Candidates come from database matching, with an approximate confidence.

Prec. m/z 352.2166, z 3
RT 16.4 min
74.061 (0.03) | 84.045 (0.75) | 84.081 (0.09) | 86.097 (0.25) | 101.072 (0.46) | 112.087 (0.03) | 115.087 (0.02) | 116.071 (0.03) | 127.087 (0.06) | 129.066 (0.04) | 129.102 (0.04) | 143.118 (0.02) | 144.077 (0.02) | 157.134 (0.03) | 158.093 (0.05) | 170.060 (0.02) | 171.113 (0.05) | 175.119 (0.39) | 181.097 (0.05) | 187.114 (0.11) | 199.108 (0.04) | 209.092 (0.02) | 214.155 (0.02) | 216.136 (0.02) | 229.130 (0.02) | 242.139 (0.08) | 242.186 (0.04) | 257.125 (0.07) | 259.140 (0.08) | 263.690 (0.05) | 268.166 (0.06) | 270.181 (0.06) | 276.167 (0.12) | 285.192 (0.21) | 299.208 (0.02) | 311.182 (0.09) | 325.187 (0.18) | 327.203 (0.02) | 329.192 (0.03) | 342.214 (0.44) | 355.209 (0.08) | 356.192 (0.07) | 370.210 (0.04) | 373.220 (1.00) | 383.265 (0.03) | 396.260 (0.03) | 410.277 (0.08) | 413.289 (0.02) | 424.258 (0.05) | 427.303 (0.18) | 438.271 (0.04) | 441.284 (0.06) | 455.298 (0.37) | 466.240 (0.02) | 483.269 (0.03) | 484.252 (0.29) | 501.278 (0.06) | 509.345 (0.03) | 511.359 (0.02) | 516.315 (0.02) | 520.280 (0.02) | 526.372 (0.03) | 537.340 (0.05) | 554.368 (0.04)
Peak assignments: 74.061 immonium T, 84.045 immonium Q-NH3, 84.081 immonium K-NH3, 86.097 immonium L/I, 101.072 immonium Q, 112.087 immonium R-NH3, 129.102 a(1), 143.118 int. GL-CO, 158.093 y(1)-NH3, 171.113 int. GL, 175.119 y(1), 181.097 int. PT-H2O, 187.114 y(3)++, 199.108 int. PT, 242.139 y(4)-H2O++, 259.140 y(2)-NH3, 268.166 b(2)-NH3, 270.181 int. GLV, 276.167 y(2), 285.192 b(2), 299.208 int. KGL, 325.187 b(3)-NH3, 342.214 b(3), 355.209 y(3)-H2O, 356.192 y(3)-NH3, 373.220 y(3), 427.303 a(4), 438.271 b(4)-NH3, 455.298 b(4), 483.269 y(4)-H2O, 484.252 y(4)-NH3, 501.278 y(4), 526.372 a(5), 537.340 b(5)-NH3, 554.368 b(5)
Matches:
* (carb)-IKGLVQPTR (prob. 0.85)
Mods: carbamylation on the N-terminus | Elemental formula: C46H83N15O13 | Calculated mass: 1053.6295 Da | Protein: Glutathione S-transferase class-mu 26 kDa isozyme (P08515) | Position in protein: 10-18 | Organism: Schistosoma japonicum | Observed mass: 1053.628 Da | Order not fixed by the main ion series: I1-K2

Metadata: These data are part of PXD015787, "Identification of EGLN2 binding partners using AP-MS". The specimen is from Homo sapiens. The study seeks substrates of the prolyl hydroxylase EglN2 in triple negative breast cancer by trapping enzyme-substrate complexes with DMOG (plus hypoxia) treatment. GST-control or GST-EglN2 pull-downs from HIF-1α-depleted breast cancer cells, under normoxia or hypoxia + DMOG, were analysed by LC-MS/MS to find binding partners. Conditions of this sample: material: cell lysate GST pull-down; extract: GST affinity purification, tryptic peptides. Protease used: trypsin. Instrument: Q Exactive, HCD.